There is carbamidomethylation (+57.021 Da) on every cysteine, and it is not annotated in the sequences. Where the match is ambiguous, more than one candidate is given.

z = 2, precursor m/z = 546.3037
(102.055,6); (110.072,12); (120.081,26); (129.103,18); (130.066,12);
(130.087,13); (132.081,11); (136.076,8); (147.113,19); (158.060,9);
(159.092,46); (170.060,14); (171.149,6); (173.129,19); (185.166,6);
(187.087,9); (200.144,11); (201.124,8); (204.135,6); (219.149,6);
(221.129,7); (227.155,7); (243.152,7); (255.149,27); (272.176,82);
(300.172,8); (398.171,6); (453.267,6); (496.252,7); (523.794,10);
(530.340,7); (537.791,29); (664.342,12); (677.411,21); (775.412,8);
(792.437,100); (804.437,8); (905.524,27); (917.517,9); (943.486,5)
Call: WIDFVRGAK, 0.99
Modifications: none
Calculated mass: 1090.5924 Da
Error: +0.4 ppm
Peak annotations: imm. F 120.081, y1-18 129.103, y1-17 130.087, y1 147.113, imm. W 159.092, y2-17 201.124, a2 272.176, b2 300.172, y8(2+) 453.267, y5 530.340, parent-17(2+) 537.791, y6 677.411, y7-17 775.412, y7 792.437, y8 905.524

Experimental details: Taxonomy: Homo sapiens. Sample conditions: method: Q Exactive, LC-MS/MS. The sample was digested using trypsin. The experiment used HCD for fragmentation.